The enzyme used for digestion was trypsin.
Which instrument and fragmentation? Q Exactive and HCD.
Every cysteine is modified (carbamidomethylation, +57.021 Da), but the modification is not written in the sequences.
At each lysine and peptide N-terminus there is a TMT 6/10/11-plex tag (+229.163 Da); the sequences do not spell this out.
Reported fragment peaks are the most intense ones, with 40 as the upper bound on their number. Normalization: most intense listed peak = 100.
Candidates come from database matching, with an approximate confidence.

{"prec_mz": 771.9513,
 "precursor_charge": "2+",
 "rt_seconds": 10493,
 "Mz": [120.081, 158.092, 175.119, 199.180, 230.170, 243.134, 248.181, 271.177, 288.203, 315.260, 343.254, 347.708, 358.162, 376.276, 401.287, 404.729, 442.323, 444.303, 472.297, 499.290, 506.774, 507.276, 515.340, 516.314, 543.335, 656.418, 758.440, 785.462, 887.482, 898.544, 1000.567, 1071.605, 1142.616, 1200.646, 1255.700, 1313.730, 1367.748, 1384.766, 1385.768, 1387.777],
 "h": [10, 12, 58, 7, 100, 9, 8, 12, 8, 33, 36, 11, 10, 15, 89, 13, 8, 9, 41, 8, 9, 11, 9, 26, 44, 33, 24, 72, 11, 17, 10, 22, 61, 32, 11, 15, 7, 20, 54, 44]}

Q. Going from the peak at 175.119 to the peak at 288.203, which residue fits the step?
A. Subtraction gives 113.084, which matches the residue mass of leucine or isoleucine (L/I) (113.084).

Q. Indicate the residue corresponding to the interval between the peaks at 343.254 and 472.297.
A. Measured gap 129.043 versus residue mass 129.043: a match to glutamine (Q) with deamidation.

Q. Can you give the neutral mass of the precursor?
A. It is 1541.888 Da, since (m/z − 1.00728) × 2 gives that value.

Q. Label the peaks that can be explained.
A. 175.119 y1 +R, 288.203 y2 +L, 401.287 y3 +L, 516.314 y4 +D, 758.440 y6 +LE, 887.482 y7 +E, 1000.567 y8 +I, 1071.605 y9 +A, 1200.646 y10 +Q(deam), 343.254 b1 +I, 472.297 b2 +Q(deam), 543.335 b3 +A, 656.418 b4 +I, 785.462 b5 +E, 898.544 b6 +L, 1142.616 b8 +ED, 1255.700 b9 +L, 158.092 y1-NH3, 271.177 y2-NH3, 499.290 y4-NH3, 315.260 a1, 444.303 a2, 515.340 a3, 243.134 int(IE), 358.162 int(LED), 230.170 intact tag

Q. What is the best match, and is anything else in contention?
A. IQ(deam)AIELEDLLR [confident]